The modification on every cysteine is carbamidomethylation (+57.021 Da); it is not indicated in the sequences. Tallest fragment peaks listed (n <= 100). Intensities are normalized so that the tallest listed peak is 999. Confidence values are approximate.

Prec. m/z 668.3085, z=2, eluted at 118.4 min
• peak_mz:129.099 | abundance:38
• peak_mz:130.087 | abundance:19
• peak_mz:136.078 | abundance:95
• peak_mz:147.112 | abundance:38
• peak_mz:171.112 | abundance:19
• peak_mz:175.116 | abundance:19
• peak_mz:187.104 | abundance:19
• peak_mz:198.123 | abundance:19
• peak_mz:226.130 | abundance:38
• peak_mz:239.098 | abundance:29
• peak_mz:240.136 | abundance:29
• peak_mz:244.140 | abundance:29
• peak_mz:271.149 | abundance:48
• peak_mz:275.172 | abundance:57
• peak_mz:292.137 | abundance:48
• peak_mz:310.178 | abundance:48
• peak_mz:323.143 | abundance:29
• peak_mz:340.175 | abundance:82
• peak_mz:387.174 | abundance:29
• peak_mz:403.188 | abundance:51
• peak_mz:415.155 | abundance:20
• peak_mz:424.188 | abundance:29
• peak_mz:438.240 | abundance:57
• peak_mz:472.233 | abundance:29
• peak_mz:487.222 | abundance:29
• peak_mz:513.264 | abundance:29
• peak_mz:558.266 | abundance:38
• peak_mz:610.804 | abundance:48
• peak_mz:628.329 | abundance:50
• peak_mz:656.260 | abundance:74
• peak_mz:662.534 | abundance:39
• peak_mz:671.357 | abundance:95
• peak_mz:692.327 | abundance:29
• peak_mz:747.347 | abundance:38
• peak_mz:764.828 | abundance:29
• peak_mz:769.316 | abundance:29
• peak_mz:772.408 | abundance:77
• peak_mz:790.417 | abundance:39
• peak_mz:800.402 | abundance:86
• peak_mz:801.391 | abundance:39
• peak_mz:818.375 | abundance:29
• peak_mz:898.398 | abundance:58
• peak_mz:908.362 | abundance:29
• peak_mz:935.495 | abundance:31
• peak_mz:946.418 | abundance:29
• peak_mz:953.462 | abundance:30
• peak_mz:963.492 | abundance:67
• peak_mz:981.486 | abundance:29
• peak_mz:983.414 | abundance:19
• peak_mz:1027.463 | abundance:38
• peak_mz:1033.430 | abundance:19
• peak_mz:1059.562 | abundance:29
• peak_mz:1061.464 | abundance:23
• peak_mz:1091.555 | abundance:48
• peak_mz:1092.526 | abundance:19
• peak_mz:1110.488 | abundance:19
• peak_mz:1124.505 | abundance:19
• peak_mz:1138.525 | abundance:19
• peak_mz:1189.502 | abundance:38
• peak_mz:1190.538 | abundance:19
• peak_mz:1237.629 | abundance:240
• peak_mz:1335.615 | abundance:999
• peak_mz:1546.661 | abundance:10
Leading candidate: RNS(+79.97)FALEYQK
Reliability: high, 99%
Also possible: n/a
Mods: phosphorylation on S3 | Molecular formula: C56H87N16O20P | Precursor mass error: +0.3 ppm | Cleavages seen: 5 of 9 | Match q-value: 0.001 | Neutral mass: 1334.602 Da | Residues the ladder does not order: R1-N2, S3-A5, L6-E7
Matched peaks: y1 +K 147.11, y2 +Q 275.17, y3 +Y 438.24, b2 +RN 271.15, b5 +S(+79.97)FA 656.26, b7 +LE 898.40, b8 +Y 1061.46, b9 +Q 1189.50, y1-NH3 130.09, b3-H3PO4 340.18, b6-H3PO4 671.36, b7-H3PO4 800.40, parent 1335.62, imm Y 136.08

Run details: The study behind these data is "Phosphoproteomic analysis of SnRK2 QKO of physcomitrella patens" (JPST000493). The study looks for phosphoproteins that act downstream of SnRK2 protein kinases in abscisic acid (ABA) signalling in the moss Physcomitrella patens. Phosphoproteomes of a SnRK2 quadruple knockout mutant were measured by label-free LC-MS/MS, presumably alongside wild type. The peptides result from digestion with trypsin. Measured on TripleTOF 5600.